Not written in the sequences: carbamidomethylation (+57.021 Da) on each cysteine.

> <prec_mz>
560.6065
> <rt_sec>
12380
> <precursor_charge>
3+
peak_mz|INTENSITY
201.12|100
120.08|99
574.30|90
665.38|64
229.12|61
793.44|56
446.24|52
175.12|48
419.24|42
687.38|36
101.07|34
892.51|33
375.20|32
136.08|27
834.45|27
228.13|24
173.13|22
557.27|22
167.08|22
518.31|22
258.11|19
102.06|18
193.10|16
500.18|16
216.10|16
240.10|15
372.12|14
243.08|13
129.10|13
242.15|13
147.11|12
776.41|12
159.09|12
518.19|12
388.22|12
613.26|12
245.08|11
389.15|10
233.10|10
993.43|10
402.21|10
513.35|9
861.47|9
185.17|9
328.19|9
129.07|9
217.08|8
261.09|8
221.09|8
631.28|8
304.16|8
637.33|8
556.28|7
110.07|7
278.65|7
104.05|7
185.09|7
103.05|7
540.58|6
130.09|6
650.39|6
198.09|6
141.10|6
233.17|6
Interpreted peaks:
175.12: y1 +R
304.16: y2 +E
375.20: y3 +A
446.24: y4 +A
574.30: y5 +Q
687.38: y6 +L
834.45: y7 +F
261.09: b2 +Q(+0.98)M
518.19: b4 +EQ
631.28: b5 +I
993.43: b8 +SQF
556.28: y5-H2O
557.27: y5-NH3
278.65: y5-H2O++
637.33: y11-NH3++
243.08: b2-H2O
372.12: b3-H2O
500.18: b4-H2O
613.26: b5-H2O
102.06: a1
233.10: a2
173.13: IS-CO internal
198.09: SQ-H2O internal
201.12: IS internal
216.10: SQ internal
240.10: EQ-H2O internal
242.15: QI internal
258.11: EQ internal
389.15: MEQ internal
101.07: Imm-Q
104.05: Imm-M
120.08: Imm-F
Best hit: Q(+0.98)MEQISQFLQAAER
Estimated probability: 0.75
Other contenders: QMEQ(+0.98)ISQFLQAAER, 0.20
The fragments leave the site open.
Protein's organism: Homo sapiens; Neutral mass: 1678.798 Da

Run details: Taxonomy: Homo sapiens. Experimental condition: material: cells; extract: HLA class I bound peptides (immunoprecipitation); fraction: SCX fraction 2. The data were collected using HCD fragmentation.